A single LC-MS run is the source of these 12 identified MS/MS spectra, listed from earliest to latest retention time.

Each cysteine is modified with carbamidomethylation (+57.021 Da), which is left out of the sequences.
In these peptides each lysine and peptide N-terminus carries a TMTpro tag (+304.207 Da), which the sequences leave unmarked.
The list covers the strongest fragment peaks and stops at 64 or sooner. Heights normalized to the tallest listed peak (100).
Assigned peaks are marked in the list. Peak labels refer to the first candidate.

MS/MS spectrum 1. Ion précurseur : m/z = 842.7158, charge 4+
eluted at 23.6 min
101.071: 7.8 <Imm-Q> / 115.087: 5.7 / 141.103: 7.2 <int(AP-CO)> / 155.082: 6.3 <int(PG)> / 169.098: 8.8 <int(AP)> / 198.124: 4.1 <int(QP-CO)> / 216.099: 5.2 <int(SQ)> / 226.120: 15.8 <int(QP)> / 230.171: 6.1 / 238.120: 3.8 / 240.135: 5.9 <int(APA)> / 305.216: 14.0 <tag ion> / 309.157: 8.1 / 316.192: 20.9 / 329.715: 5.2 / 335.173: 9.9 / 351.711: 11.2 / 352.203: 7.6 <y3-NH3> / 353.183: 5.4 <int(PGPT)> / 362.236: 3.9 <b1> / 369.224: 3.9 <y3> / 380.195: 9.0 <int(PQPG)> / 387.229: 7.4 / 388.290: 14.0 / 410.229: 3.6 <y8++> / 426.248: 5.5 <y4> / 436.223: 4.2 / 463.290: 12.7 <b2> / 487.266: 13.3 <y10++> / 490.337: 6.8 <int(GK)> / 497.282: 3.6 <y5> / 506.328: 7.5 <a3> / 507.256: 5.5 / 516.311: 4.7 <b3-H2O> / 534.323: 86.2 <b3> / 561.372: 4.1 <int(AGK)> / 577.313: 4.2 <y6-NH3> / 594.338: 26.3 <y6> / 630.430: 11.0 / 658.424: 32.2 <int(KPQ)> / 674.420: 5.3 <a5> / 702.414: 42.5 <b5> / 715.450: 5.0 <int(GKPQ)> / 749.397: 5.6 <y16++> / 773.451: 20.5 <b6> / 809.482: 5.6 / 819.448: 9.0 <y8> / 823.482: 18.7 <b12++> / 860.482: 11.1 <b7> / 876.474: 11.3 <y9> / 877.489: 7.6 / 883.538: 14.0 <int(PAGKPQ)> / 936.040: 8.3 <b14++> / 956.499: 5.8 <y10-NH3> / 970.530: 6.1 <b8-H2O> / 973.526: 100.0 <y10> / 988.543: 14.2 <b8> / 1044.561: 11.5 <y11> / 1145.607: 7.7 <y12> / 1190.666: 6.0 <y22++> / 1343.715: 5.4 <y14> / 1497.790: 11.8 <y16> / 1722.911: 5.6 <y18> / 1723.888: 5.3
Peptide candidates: {"GTAPAASQPAGKPQPGPTTAPGPQPAGPPR": "99%"}
Order taken from the database: P4-A5, P9-K12, P13-Q14, P15-G16, P17-T18, P23-Q24, P28-R30

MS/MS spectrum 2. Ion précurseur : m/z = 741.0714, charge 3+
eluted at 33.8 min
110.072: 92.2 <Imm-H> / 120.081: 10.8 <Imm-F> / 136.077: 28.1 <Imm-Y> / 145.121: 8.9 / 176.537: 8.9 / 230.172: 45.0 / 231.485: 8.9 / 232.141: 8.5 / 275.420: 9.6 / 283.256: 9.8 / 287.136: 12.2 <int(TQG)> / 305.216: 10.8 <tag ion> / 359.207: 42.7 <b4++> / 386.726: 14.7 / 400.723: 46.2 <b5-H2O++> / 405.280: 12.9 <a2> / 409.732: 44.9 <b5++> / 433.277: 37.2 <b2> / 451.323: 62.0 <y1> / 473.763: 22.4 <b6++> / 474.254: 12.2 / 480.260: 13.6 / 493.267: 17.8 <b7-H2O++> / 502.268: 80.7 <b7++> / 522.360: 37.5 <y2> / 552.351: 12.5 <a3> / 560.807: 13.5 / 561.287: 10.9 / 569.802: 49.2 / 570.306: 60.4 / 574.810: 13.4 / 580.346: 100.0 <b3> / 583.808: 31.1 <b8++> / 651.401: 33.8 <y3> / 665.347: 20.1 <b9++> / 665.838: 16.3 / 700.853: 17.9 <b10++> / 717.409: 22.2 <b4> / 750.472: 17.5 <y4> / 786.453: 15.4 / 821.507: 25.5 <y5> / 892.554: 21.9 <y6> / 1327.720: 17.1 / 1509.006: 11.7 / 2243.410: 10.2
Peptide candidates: {"GAFHTQGYYAAVEAK": "99%"}
Order taken from the database: G1-A2

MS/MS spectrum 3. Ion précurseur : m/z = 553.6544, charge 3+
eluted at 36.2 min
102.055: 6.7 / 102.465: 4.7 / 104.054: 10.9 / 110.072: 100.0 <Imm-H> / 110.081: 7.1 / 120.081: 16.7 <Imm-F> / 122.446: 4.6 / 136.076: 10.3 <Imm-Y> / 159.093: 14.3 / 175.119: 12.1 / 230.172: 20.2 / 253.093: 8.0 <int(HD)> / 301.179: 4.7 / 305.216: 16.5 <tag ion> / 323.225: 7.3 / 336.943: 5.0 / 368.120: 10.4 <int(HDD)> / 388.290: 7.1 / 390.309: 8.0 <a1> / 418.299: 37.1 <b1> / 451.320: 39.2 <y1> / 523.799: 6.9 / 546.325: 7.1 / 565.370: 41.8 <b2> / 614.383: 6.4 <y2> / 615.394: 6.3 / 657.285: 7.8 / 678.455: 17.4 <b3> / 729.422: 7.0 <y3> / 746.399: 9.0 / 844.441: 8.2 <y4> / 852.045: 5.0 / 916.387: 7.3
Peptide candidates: {"IFIHDDYK": "99%"}
Order taken from the database: none
Apparently also in the isolation window: GPSAEMQGYMMR/3 at m/z 554.60, with y1 175.119, b3 546.325, y5 657.285, b5 746.399, y7 916.387

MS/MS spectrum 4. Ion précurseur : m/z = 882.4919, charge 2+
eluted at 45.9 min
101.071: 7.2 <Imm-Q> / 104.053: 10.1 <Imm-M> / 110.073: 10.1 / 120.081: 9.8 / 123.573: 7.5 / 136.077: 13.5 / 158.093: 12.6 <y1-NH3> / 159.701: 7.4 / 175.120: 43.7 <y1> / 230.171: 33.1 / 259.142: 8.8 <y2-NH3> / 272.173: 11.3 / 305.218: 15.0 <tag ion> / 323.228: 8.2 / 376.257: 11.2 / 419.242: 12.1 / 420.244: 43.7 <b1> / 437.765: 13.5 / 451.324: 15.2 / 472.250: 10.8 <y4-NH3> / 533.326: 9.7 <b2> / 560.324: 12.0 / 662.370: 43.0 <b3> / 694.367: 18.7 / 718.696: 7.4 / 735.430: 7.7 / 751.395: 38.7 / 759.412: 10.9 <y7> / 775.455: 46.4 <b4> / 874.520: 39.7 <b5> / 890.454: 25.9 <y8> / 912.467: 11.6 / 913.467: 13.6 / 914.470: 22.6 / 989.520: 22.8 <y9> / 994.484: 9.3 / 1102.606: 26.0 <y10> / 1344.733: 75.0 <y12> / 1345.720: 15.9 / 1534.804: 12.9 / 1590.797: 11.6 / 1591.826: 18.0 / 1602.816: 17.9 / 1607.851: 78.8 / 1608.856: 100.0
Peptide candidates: {"DIELVMAQANVTR": "99%"}
Order taken from the database: A7-T12

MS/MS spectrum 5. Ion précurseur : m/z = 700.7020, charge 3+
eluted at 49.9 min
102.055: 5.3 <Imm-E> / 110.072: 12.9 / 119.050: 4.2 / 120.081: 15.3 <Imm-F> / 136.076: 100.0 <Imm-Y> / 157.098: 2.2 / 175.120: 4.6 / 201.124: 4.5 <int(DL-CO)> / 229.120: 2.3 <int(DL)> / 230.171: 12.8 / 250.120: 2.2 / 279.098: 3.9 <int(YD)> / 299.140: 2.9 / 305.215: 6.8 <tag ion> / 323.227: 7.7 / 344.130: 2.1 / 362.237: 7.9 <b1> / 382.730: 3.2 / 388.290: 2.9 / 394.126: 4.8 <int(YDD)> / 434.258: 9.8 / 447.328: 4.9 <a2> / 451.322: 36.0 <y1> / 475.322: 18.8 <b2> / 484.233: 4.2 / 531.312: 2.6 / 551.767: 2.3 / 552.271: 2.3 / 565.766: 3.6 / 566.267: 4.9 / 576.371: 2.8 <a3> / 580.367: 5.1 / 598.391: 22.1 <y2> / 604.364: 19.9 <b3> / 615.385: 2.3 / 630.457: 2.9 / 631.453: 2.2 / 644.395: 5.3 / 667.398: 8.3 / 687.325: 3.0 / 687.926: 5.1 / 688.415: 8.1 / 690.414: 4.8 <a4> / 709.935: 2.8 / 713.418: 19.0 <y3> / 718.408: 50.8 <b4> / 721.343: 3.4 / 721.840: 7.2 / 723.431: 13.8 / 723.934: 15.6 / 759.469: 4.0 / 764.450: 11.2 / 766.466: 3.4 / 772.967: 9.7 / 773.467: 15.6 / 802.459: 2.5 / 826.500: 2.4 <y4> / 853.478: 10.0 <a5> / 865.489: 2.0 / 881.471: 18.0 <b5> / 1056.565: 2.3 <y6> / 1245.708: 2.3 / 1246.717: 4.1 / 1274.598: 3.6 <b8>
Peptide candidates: {"GIENYYDDLDFK": "99%"}
Order taken from the database: none

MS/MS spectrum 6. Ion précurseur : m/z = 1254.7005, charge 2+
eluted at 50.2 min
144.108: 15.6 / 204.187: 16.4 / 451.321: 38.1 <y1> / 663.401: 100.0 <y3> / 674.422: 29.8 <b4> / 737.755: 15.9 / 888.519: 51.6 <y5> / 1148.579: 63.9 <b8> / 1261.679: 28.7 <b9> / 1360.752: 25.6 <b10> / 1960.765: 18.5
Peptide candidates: {"AQGLTEEDIVFLPQPDK": "90%"}
Order taken from the database: A1-L4, T5-D8, F11-L12, P13-Q14, P15-D16

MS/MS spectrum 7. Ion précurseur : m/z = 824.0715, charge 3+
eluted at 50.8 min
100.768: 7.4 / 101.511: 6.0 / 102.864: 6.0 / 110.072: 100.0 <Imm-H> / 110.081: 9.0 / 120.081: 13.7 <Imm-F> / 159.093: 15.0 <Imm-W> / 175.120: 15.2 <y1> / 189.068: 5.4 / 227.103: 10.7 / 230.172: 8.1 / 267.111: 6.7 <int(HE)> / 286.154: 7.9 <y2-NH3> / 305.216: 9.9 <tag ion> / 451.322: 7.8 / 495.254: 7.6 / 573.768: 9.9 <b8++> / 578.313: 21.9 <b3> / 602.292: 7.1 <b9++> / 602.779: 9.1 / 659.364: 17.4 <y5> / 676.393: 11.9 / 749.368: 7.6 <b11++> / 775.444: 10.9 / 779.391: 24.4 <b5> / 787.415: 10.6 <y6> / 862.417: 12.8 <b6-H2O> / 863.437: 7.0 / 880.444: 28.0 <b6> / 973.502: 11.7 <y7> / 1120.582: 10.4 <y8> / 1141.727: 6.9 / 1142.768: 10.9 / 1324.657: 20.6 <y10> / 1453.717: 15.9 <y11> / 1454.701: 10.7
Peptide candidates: {"ASDSNTHEGFFWQGLWQR": "99%"}
Order taken from the database: A1-D3, S4-N5, G14-Q17

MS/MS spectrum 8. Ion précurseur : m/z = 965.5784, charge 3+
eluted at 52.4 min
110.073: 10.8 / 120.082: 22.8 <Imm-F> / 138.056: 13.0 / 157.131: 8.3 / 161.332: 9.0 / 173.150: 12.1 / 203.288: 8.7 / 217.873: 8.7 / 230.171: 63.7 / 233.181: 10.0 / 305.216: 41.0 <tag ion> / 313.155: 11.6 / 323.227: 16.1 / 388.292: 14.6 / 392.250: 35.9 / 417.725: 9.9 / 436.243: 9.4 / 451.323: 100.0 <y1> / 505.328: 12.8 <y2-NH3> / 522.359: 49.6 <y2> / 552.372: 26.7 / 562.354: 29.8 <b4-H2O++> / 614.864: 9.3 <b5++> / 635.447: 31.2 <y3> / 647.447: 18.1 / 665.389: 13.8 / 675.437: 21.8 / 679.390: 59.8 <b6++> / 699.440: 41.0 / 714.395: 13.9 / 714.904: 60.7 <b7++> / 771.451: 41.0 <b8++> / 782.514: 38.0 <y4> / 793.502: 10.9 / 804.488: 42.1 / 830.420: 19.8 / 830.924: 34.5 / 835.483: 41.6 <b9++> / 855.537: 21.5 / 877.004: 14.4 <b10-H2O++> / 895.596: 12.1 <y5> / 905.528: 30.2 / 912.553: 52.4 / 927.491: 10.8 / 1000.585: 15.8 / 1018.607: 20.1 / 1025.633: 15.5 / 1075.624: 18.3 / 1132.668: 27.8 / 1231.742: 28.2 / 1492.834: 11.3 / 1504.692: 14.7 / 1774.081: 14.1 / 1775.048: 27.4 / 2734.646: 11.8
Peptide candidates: {"KEQFSEALQTTQIFLAK": "90%"}
Order taken from the database: K1-S5, T10-Q12

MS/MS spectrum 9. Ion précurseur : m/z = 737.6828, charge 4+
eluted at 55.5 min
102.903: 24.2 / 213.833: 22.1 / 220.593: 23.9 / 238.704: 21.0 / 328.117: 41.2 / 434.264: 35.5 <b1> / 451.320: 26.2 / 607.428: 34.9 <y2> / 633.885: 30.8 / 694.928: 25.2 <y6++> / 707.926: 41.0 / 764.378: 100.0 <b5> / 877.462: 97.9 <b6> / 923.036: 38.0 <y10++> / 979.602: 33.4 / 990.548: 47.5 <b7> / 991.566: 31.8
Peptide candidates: {"ETGDGIILEVLDAYKDKR": "90%"}
Order taken from the database: T2-G5, E9-D12, A13-D16, K17-R18

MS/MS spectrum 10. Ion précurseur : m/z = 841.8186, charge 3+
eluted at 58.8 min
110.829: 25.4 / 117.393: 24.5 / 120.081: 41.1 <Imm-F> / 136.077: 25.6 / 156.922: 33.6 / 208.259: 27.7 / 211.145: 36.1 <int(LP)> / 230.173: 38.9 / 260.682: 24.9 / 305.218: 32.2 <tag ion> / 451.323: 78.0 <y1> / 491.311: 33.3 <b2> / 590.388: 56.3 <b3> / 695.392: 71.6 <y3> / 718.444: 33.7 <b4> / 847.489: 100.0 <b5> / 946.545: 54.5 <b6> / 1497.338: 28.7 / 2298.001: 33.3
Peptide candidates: {"SVVQEVLPLFGQQVEDK": "90%"}
Order taken from the database: S1-V2, L7-V14, E15-D16

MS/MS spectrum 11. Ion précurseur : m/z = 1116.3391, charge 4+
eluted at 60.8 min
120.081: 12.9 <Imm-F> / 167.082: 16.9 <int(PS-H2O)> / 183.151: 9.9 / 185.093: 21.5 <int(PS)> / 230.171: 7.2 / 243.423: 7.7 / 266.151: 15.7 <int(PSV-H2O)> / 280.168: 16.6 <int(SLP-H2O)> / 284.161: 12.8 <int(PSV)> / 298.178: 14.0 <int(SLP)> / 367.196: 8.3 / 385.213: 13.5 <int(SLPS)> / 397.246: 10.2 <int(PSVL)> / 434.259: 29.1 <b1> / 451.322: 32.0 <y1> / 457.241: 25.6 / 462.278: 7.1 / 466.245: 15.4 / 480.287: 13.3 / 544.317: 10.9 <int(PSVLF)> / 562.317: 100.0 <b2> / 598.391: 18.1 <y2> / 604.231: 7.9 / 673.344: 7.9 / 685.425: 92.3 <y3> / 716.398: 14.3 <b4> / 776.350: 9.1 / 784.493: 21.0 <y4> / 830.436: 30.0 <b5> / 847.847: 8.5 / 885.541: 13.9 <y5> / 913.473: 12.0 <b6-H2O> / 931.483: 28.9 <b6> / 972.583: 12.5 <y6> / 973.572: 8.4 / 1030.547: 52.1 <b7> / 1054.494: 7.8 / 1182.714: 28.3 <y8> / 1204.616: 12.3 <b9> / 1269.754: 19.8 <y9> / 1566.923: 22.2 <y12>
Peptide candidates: {"EQPGNTVSSGQEDFPSVLFETAASLPSLSPLSTVSFK": "90%"}
Order taken from the database: P3-G4, G10-L25, P26-L28, P30-L31

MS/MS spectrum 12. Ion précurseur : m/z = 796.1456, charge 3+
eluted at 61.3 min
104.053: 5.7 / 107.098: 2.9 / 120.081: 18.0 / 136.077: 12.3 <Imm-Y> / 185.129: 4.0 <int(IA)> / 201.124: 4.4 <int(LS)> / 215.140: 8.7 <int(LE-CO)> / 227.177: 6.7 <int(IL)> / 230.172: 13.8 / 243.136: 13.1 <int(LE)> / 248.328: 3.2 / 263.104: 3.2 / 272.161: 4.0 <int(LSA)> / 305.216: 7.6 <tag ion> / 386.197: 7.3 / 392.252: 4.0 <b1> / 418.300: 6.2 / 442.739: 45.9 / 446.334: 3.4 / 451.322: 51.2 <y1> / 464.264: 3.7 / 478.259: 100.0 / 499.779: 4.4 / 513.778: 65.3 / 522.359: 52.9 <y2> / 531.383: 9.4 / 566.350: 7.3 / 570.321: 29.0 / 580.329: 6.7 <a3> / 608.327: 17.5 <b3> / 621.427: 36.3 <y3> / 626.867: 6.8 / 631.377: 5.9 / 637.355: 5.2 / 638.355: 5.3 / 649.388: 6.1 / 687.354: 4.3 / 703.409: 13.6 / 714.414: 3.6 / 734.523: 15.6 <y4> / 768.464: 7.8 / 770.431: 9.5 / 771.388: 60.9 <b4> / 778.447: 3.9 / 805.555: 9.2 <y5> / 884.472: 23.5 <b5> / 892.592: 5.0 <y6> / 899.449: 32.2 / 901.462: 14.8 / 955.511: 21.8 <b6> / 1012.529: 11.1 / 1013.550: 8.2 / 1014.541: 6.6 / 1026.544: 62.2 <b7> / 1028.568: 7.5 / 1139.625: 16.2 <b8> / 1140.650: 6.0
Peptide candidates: {"SSEYIAAILELSALVAK": "99%"}
Order taken from the database: S2-E3, L9-L11

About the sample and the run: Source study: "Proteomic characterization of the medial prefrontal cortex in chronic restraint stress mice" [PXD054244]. Derived from Mus musculus. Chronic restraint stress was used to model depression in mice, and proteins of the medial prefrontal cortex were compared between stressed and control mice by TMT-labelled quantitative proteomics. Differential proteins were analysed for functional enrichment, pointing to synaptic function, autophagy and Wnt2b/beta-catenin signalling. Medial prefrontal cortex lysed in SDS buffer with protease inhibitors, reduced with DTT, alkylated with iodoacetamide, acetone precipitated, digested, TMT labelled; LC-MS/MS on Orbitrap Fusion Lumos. The sample: material: medial prefrontal cortex. Proteins were proteolysed with trypsin. MS instrument: Orbitrap Fusion Lumos.